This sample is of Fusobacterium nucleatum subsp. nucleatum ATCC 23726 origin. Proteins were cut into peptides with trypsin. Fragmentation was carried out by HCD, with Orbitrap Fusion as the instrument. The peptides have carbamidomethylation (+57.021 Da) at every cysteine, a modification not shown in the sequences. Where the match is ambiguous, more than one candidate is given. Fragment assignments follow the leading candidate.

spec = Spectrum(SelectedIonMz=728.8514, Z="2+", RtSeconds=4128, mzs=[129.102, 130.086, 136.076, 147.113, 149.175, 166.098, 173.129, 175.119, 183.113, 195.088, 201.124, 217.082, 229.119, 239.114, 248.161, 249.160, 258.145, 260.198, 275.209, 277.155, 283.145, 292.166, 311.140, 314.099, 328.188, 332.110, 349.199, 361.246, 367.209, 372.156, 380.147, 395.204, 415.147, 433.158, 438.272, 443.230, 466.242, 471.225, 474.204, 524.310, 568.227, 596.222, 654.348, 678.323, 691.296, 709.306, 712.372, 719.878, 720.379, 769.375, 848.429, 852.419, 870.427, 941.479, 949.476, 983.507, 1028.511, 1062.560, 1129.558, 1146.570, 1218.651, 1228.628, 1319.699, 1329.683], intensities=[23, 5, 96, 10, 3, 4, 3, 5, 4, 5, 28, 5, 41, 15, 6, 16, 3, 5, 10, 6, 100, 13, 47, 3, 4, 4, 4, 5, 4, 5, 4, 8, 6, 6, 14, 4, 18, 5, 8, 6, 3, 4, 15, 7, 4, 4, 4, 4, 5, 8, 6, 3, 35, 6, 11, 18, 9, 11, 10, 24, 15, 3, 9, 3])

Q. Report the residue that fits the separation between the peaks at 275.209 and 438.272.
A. With a residue mass of 163.063, tyrosine (Y) matches the gap of 163.063.

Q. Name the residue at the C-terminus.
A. It is lysine (K).

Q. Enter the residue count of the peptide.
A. Residues: 11.

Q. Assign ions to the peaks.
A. 147.113: y1; 275.209: y2; 438.272: y3; 654.348: y5; 769.375: y6; 870.427: y7; 983.507: y8; 1146.570: y9; 311.140: b2; 474.204: b3; 129.102: y1-H2O; 130.086: y1-NH3; 852.419: y7-H2O; 283.145: a2; 217.082: int TD; 249.160: int YL-CO; 277.155: int YL; 292.166: int YK; 314.099: int DSE-H2O; 332.110: int DSE; 380.147: int SEY; 433.158: int TDSE; 136.076: immonium Y

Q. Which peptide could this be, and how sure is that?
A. YFYLTDSEYKK, 0.99

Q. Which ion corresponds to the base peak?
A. mz=283.145; ion=a2; description=the first 2 residues (YF), charge 1+, minus CO

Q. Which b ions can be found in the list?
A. b2 and b3.

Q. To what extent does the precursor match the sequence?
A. Error in ppm: -2.7 (calculated m/z 728.8534).

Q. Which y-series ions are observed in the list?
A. y1, y2, y3, y5, y6, y7, y8 and y9.